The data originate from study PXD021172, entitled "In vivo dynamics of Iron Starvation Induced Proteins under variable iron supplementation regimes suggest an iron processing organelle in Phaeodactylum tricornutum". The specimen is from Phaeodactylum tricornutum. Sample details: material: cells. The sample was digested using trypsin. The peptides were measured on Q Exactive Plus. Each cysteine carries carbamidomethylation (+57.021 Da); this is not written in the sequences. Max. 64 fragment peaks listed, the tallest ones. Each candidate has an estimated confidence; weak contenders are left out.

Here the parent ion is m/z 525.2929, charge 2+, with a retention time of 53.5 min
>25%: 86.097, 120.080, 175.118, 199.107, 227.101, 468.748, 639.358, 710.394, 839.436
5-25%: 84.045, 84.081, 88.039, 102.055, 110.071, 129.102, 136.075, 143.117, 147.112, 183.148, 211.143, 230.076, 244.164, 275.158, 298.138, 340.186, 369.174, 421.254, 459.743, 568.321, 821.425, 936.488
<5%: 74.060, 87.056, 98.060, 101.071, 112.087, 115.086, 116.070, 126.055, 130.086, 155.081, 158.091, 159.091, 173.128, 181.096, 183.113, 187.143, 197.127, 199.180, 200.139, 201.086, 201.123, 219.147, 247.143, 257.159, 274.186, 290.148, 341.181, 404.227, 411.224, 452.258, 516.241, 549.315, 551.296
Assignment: LPEAAFFVR, confident
Modified residues: none
Theoretical neutral mass: 1048.5706 Da
Share of listed intensity explained: 84%
Cleavages seen: 8 of 8
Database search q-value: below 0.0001
Protein match: Coatomer subunit beta' (COPbeta2, B7FZS9)
Location: 771-779
Species: Phaeodactylum tricornutum
Neutral mass: 1048.571 Da
Peak annotations: 175.12 [y1+], 274.19 [y2+], 421.25 [y3+], 568.32 [y4+], 639.36 [y5+], 710.39 [y6+], 839.44 [y7+], 936.49 [y8+], 468.75 [y8++], 211.14 [b2+], 340.19 [b3+], 411.22 [b4+], 158.09 [y1-NH3+], 257.16 [y2-NH3+], 404.23 [y3-NH3+], 551.30 [y4-NH3+], 821.43 [y7-H2O+], 459.74 [y8-H2O++], 183.15 [a2+], 199.11 [internal PE-CO], 201.09 [internal EA], 219.15 [internal FV-CO], 227.10 [internal PE], 247.14 [internal FV], 290.15 [internal AAF], 298.14 [internal PEA], 369.17 [internal PEAA], 516.24 [internal PEAAF], 84.05 [imm E-H2O], 86.10 [imm L/I], 102.06 [imm E], 112.09 [imm R-NH3], 120.08 [imm F]